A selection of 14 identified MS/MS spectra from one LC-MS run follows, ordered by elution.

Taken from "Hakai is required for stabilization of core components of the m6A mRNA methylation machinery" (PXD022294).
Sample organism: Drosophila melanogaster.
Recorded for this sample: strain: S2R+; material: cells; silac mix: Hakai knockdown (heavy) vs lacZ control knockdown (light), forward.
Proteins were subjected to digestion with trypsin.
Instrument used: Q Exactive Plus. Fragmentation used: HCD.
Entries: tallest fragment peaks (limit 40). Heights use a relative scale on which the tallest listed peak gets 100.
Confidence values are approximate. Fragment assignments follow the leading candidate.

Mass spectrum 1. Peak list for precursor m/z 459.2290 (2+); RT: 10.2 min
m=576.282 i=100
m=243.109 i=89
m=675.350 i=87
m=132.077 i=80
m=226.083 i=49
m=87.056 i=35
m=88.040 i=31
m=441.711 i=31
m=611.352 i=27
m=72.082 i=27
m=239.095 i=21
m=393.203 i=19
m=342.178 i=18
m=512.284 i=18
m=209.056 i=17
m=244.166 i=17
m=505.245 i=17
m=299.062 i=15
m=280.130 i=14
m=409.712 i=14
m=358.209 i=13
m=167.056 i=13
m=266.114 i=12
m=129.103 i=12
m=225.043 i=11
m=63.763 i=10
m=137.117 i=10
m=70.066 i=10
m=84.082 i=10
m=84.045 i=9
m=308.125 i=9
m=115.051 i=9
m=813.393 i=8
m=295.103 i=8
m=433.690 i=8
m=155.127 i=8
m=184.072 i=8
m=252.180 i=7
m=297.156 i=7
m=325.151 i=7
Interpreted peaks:
70.066: P immonium
72.082: V immonium
84.045: Q-NH3 immonium
84.082: K-NH3 immonium
87.056: a1
129.103: y1-H2O
226.083: b2-NH3
243.109: b2
244.166: y2
280.130: y5-NH3²⁺
325.151: b3-NH3
342.178: b3
358.209: y3
505.245: y4
512.284: y5-CH4SO
576.282: y5
611.352: y6-CH4SO
675.350: y6
Interpretation: NQVAM(+15.99)NPK (99%)
Elemental formula: C37H64N12O13S
Matched intensity: 61%
Bonds covered: 5 of 7
From protein: Heat shock protein 68 (Hsp68, O97125)
Precursor neutral mass: 916.443 Da

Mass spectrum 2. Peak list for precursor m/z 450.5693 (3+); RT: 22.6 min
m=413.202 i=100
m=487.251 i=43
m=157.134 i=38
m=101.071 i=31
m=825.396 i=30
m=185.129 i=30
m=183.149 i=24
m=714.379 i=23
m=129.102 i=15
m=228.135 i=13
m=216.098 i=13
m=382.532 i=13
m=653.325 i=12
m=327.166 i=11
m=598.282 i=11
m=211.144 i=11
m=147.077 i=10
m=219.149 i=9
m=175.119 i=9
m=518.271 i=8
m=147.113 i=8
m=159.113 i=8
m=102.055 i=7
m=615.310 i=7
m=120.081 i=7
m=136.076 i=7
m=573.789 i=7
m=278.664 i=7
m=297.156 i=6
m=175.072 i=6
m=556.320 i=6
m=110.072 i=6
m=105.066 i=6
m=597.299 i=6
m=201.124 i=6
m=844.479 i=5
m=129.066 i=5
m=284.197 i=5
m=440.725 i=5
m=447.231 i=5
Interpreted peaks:
101.071: Q immonium
110.072: H immonium
159.113: a2
175.119: y1
216.098: int AGS
297.156: b3-H2O
413.202: y9²⁺
447.231: y5
518.271: y11²⁺
573.789: y12-NH3²⁺
825.396: y9
Interpretation: VSQPIPGSHAGSGR (90%)
Elemental formula: C56H92N20O19
Matched intensity: 39%
Bonds covered: 4 of 13
Precursor neutral mass: 1348.686 Da

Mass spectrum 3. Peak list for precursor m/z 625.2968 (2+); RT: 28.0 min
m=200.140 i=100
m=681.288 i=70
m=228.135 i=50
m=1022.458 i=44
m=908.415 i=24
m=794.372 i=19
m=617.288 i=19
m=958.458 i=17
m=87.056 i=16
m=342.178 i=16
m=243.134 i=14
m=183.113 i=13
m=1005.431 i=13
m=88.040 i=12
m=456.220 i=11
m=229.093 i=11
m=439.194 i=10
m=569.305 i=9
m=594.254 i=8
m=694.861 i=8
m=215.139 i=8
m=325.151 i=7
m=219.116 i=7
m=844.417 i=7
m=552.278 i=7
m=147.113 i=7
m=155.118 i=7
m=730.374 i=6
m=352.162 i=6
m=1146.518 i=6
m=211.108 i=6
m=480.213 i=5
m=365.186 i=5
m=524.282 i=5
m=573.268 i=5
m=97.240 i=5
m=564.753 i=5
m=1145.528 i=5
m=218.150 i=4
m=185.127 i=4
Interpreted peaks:
87.056: a1
88.040: D immonium
147.113: y1
200.140: a2
211.108: b2-NH3
218.150: y2
228.135: b2
229.093: int NN
325.151: b3-NH3
342.178: b3
365.186: y3
439.194: b4-NH3
456.220: b4
480.213: y4
552.278: b5-NH3
569.305: b5
594.254: y5
617.288: y6-CH4SO
681.288: y6
730.374: y7-CH4SO
794.372: y7
844.417: y8-CH4SO
908.415: y8
958.458: y9-CH4SO
1005.431: y9-NH3
1022.458: y9
Interpretation: NLNNISNDM(+15.99)AK (99%)
Elemental formula: C49H84N16O20S
Matched intensity: 84%
Bonds covered: 9 of 10
From protein: Sorting nexin (SH3PX1, Q9NCC3)
Precursor neutral mass: 1248.579 Da

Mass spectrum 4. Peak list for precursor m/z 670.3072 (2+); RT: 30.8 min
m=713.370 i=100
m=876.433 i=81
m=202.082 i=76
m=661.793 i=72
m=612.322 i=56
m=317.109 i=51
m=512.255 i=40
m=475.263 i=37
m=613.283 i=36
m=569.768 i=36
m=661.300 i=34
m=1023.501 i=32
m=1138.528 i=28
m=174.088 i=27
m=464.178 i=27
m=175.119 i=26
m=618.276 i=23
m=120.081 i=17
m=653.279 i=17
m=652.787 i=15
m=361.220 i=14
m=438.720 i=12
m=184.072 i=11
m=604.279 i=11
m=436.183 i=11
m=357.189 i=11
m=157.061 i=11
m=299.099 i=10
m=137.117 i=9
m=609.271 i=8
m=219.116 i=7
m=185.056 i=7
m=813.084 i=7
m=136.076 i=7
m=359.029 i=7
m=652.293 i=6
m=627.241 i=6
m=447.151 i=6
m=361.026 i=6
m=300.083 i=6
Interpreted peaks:
120.081: F immonium
136.076: Y immonium
174.088: a2
175.119: y1
184.072: b2-H2O
185.056: b2-NH3
202.082: b2
299.099: b3-H2O
300.083: b3-NH3
317.109: b3
357.189: y6²⁺
361.220: y3
436.183: a4
438.720: y7²⁺
447.151: b4-NH3
464.178: b4
475.263: y4
512.255: y8²⁺
569.768: y9²⁺
604.279: y10-H2O²⁺
612.322: y5
613.283: y10²⁺
627.241: b5
661.300: p-H2O²⁺
661.793: p-NH3²⁺
713.370: y6
876.433: y7
1023.501: y8
1138.528: y9
Interpretation: NSDFYTHNSVR (99%)
Elemental formula: C57H82N18O20
Matched intensity: 88%
Bonds covered: 9 of 10
Precursor neutral mass: 1338.600 Da

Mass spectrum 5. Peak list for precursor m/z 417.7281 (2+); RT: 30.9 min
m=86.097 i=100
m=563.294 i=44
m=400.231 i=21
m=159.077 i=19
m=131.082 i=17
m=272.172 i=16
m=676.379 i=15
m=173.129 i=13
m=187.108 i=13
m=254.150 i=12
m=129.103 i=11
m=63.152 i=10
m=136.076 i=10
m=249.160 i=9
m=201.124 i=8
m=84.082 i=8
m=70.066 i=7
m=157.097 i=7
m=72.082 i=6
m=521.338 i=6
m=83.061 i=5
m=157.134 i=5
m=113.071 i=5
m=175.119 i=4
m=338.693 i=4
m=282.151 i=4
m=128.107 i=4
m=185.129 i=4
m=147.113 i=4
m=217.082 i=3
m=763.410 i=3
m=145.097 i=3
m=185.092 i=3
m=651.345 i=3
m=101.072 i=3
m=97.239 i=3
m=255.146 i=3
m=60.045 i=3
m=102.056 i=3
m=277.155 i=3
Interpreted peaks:
60.045: S immonium
70.066: P immonium
86.097: L/I immonium
101.072: Q immonium
131.082: a2
136.076: Y immonium
159.077: b2
173.129: int SL-CO
175.119: y1
201.124: int SL
249.160: int LY-CO
254.150: b3-H2O
255.146: y2-NH3
272.172: y2
277.155: int LY
282.151: y4²⁺
338.693: y5²⁺
400.231: y3
563.294: y4
676.379: y5
763.410: y6
Interpretation: ASLYQPR (99%)
Elemental formula: C37H59N11O11
Matched intensity: 75%
Bonds covered: 6 of 6
From protein: Glucosidase 2 subunit beta (GCS2beta, Q9VJD1)
Precursor neutral mass: 833.442 Da

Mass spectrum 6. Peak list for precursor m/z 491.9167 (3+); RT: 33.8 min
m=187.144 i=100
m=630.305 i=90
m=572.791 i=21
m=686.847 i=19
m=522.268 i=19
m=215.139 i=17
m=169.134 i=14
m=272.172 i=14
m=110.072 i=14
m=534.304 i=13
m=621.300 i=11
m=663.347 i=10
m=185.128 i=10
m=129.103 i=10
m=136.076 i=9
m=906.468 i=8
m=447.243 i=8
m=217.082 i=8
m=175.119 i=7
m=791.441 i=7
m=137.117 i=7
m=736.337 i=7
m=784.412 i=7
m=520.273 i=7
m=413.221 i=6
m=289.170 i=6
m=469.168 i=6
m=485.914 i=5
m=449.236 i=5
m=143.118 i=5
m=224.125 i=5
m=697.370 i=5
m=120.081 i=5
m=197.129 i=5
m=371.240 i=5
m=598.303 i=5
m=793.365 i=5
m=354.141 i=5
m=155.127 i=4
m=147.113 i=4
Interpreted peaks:
110.072: H immonium
136.076: Y immonium
175.119: y1
187.144: a2
197.129: b2-H2O
215.139: b2
217.082: int DT
272.172: y2
354.141: int DTH
371.240: y3
469.168: int DTHD
485.914: p-H2O³⁺
520.273: int KEYV
522.268: y8²⁺
534.304: y4
572.791: y9²⁺
621.300: y10-H2O²⁺
630.305: y10²⁺
663.347: y5
686.847: y11²⁺
791.441: y6
906.468: y7
Interpretation: TLDTHDKEYVPR (99%)
Elemental formula: C64H100N18O22
Matched intensity: 77%
Bonds covered: 11 of 11
From protein: GH05406p (mRpS30, Q9VXP3)
Precursor neutral mass: 1472.728 Da

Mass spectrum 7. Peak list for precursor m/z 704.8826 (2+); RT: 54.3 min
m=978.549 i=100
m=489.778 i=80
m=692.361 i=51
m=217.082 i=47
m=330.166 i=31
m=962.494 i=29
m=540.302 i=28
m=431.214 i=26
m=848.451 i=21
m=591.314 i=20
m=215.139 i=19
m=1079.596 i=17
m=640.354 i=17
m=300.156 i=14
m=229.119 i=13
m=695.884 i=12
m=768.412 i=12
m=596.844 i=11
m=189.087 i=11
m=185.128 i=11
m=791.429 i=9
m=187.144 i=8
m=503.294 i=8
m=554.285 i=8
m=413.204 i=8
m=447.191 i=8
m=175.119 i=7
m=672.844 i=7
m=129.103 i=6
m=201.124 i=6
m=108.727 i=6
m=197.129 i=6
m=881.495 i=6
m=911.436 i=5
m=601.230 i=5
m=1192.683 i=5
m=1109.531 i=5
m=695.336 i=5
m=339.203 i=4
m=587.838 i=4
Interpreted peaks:
175.119: y1
187.144: int LT-CO
189.087: a2
197.129: int LT-H2O
215.139: int LT
217.082: b2
330.166: b3
339.203: int PLQ
413.204: b4-H2O
431.214: b4
489.778: y8²⁺
503.294: y4
540.302: y9²⁺
587.838: y10-H2O²⁺
596.844: y10²⁺
640.354: y5
768.412: y6
881.495: y7
978.549: y8
1079.596: y9
1192.683: y10
Interpretation: SELTPLQHNITR (99%)
Elemental formula: C60H101N19O20
Matched intensity: 65%
Bonds covered: 8 of 11
From protein: WD repeat-containing protein 26 homolog (CG7611, Q7K0L4)
Precursor neutral mass: 1407.751 Da

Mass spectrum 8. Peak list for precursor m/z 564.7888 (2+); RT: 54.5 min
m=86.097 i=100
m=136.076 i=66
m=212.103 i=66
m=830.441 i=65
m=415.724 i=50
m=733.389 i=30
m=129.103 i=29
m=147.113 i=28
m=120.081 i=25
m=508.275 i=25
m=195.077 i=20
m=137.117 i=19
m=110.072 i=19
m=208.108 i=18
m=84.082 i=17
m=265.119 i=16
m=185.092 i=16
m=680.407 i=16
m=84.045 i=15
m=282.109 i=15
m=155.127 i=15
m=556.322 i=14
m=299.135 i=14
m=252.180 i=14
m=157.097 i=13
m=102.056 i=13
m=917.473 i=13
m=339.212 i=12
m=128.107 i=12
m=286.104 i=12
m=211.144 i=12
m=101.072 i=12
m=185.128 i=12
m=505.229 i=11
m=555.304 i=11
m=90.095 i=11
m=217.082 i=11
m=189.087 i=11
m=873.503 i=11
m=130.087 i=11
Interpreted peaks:
84.045: Q-NH3 immonium
84.082: K-NH3 immonium
101.072: Q immonium
120.081: F immonium
129.103: y1-H2O
130.087: y1-NH3
147.113: y1
195.077: b2-NH3
212.103: b2
282.109: b3-NH3
299.135: b3
415.724: y7²⁺
733.389: y6
830.441: y7
917.473: y8
Interpretation: NPSPPFDQVK (90%)
Elemental formula: C51H77N13O16
Matched intensity: 46%
Bonds covered: 4 of 9
From protein: Importin subunit alpha (Pen, P52295)
Precursor neutral mass: 1127.563 Da

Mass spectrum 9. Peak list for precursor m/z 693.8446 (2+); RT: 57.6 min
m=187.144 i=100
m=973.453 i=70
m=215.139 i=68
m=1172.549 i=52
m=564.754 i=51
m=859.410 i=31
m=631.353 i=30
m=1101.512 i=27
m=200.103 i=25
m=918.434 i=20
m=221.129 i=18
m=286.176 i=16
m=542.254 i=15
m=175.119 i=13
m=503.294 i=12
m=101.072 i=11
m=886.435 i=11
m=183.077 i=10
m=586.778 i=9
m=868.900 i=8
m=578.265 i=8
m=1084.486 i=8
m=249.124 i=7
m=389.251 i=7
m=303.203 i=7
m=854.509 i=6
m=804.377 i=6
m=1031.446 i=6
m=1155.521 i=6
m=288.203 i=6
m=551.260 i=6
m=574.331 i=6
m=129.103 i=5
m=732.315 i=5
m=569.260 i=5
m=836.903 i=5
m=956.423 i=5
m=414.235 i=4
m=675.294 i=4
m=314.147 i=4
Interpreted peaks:
101.072: Q immonium
175.119: y1
187.144: a2
200.103: int AQ
215.139: b2
286.176: b3
288.203: y2
314.147: int AQN
389.251: y3
414.235: b4
503.294: y4
542.254: y9-H2O²⁺
551.260: y9²⁺
574.331: y5
578.265: y10-NH3²⁺
586.778: y10²⁺
631.353: y6
859.410: y7
956.423: y8-NH3
973.453: y8
1084.486: y9-NH3
1101.512: y9
1155.521: y10-NH3
1172.549: y10
Interpretation: TLAQNC(+125.05)GANTIR (99%)
Elemental formula: C56H95N19O20S
Matched intensity: 75%
Bonds covered: 10 of 11
From protein: T-complex protein 1 subunit gamma (CCT3, P48605)
Precursor neutral mass: 1385.675 Da

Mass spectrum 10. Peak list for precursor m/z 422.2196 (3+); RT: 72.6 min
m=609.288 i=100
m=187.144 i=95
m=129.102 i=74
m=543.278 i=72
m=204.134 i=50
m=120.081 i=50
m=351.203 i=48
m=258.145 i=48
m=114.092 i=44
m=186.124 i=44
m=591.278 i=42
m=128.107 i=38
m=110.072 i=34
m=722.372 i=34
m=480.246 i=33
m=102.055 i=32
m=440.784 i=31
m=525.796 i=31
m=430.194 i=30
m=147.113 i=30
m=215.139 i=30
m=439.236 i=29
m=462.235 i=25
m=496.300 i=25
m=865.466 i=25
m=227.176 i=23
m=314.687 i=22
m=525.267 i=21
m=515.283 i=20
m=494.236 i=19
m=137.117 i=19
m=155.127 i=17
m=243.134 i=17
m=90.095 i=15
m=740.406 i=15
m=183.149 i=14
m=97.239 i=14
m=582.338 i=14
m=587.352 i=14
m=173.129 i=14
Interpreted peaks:
102.055: E immonium
120.081: F immonium
129.102: y1-H2O
147.113: y1
186.124: b2
204.134: y2
215.139: int EI-CO
227.176: int IL
243.134: int EI
351.203: y3
430.194: b4
462.235: y4-H2O
480.246: y4
515.283: a5
525.267: b5-H2O
543.278: b5
591.278: y5-H2O
609.288: y5
722.372: y6
Interpretation: GKDEILEEFGK (99%)
Elemental formula: C56H89N13O20
Matched intensity: 57%
Bonds covered: 8 of 10
Precursor neutral mass: 1263.637 Da

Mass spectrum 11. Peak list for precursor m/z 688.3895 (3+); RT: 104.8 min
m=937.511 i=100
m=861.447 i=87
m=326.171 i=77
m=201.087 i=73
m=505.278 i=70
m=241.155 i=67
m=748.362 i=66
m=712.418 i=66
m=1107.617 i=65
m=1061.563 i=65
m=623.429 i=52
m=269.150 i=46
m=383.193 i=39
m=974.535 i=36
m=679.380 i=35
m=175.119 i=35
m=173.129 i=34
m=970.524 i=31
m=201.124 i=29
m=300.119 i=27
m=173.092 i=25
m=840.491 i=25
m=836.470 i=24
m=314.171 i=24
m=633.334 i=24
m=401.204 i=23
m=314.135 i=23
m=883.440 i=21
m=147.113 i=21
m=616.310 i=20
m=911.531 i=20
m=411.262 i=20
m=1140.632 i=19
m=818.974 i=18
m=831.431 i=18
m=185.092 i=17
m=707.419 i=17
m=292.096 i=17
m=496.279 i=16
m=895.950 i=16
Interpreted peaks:
147.113: y1
185.092: b2
314.135: b3
712.418: y14²⁺
818.974: y16²⁺
Interpretation: SPELNVPGNAGLKDQVLALK (90%)
Elemental formula: C91H155N25O29
Matched intensity: 10%
Bonds covered: 5 of 19
From protein: Carboxylic ester hydrolase (alpha-Est7, Q9VIB5)
Precursor neutral mass: 2062.147 Da

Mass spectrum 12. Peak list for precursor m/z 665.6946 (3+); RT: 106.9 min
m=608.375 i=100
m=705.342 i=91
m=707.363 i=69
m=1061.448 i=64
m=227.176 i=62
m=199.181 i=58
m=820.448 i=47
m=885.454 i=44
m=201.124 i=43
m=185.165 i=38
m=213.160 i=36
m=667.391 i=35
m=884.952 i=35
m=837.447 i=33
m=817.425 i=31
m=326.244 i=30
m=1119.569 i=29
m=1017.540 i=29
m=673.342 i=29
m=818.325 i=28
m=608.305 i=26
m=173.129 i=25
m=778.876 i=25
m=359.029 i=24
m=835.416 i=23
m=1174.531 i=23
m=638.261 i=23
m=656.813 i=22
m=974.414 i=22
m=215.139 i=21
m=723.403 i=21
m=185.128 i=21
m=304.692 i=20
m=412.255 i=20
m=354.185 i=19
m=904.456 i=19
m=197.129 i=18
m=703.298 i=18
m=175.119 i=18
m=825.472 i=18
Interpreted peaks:
175.119: y1
199.181: a2
227.176: b2
326.244: b3
656.813: y11²⁺
673.342: y12-CH4SO²⁺
705.342: y12²⁺
778.876: y13²⁺
835.416: y14²⁺
884.952: y15²⁺
885.454: y15²⁺ 13C
Interpretation: ILVLFPHVNEGHFAVM(+15.99)R (90%)
Elemental formula: C93H143N25O22S
Matched intensity: 32%
Bonds covered: 6 of 16
From protein: RE07815p (Ugt317A1, Q9W228)
Precursor neutral mass: 1994.062 Da

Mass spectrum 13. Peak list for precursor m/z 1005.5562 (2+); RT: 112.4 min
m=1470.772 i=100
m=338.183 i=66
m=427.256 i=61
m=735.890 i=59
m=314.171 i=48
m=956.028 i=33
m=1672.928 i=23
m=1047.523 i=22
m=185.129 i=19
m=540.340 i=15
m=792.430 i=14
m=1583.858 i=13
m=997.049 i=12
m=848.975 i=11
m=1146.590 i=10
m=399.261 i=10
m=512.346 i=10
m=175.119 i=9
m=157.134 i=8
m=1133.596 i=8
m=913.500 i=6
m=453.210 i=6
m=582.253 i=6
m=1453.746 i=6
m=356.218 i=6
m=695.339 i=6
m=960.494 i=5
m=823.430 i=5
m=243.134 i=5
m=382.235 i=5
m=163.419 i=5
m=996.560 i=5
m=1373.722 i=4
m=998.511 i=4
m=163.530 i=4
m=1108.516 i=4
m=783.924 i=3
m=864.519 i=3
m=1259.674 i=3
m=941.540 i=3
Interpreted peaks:
157.134: a2
175.119: y1
185.129: b2
243.134: int LE
314.171: b3
338.183: y2
356.218: int LEI
399.261: a4
427.256: b4
453.210: y3
512.346: a5
540.340: b5
582.253: y4
695.339: y5
735.890: y12²⁺
783.924: y13-NH3²⁺
792.430: y13²⁺
823.430: y6
848.975: y14²⁺
864.519: b8
913.500: y15²⁺
960.494: y7
996.560: p-H2O²⁺
997.049: p-NH3²⁺
1047.523: y8
1146.590: y9
1259.674: y10
1373.722: y11
1453.746: y12-NH3
1470.772: y12
1583.858: y13
1672.928: b15
Interpretation: ALEILPNLVSHKIEDYR (99%)
Elemental formula: C91H148N24O27
Matched intensity: 90%
Bonds covered: 15 of 16
From protein: T-complex protein 1 subunit theta (CCT8, Q7K3J0)
Precursor neutral mass: 2009.098 Da

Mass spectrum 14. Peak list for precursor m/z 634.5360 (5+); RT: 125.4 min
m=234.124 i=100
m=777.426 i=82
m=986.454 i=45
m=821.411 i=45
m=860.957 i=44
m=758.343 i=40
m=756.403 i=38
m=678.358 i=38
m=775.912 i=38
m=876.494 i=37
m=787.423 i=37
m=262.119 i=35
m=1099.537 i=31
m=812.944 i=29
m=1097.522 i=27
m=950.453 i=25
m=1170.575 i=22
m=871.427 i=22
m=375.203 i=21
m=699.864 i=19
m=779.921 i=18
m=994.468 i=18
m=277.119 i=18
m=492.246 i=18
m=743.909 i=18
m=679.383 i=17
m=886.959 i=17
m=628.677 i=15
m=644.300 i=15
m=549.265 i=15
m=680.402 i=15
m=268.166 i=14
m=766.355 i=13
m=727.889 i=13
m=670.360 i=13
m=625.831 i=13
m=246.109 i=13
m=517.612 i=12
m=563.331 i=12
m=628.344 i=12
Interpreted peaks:
234.124: a2
246.109: int SAS
262.119: b2
268.166: int PGL
375.203: b3
517.612: y15³⁺
628.344: b6-H2O
644.300: y6
758.343: y7
775.912: y15²⁺
871.427: y8
886.959: b18²⁺
986.454: y9
1099.537: y10
1170.575: y11
Interpretation: NFLTVASHPGLHSASVPGILALDINSADHSK (90%)
Elemental formula: C140H222N40O44
Matched intensity: 41%
Bonds covered: 10 of 30
From protein: Pre-mRNA-processing factor 19 (Prp19, Q7KLW9)
Precursor neutral mass: 3167.644 Da